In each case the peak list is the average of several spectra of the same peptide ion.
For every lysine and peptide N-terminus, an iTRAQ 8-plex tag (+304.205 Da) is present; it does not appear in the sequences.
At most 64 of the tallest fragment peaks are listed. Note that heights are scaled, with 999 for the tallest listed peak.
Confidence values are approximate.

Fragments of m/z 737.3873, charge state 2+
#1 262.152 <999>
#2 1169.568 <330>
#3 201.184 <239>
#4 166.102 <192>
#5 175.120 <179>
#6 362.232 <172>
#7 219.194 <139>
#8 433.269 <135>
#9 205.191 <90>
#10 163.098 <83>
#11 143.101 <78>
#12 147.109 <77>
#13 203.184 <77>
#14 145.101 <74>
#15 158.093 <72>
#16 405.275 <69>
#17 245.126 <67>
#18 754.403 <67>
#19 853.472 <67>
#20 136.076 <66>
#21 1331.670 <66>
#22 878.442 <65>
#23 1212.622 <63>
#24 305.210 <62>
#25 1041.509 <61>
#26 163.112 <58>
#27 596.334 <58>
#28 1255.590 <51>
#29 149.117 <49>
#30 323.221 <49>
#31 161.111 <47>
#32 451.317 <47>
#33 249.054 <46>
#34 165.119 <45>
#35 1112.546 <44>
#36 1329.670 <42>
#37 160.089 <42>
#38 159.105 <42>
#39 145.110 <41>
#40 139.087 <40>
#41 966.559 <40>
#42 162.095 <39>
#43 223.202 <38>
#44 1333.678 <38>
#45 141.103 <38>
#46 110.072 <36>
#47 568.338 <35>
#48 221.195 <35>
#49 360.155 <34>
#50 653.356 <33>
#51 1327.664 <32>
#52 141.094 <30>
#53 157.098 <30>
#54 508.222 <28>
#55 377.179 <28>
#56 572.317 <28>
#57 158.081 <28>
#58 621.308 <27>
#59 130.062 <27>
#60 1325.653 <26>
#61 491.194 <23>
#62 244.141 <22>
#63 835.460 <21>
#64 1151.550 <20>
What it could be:
- GAYGTVIMDSR - confident
Calculated monoisotopic mass: 1472.7600 Da
Bond coverage: 10 of 10
Protein: Glutamine--fructose-6-phosphate aminotransferase [isomerizing] (glmS, P17169)
Position in protein: 155-165
Order not fixed by the main ion series: none
Marked peaks:
* 175.12 = y1 +R
* 262.15 = y2 +S
* 377.18 = y3 +D
* 508.22 = y4 +M
* 621.31 = y5 +I
* 878.44 = y8 +GTV
* 1041.51 = y9 +Y
* 1112.55 = y10 +A
* 362.23 = b1 +G
* 433.27 = b2 +A
* 596.33 = b3 +Y
* 653.36 = b4 +G
* 754.40 = b5 +T
* 853.47 = b6 +V
* 966.56 = b7 +I
* 1212.62 = b9 +MD
* 158.09 = y1-NH3
* 244.14 = y2-H2O
* 245.13 = y2-NH3
* 360.16 = y3-NH3
* 491.19 = y4-NH3
* 835.46 = b6-H2O
* 405.28 = a2
* 568.34 = a3
* 136.08 = imm. Y
* 305.21 = intact tag

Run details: Derived from Escherichia coli. Ion dissociation was performed by HCD.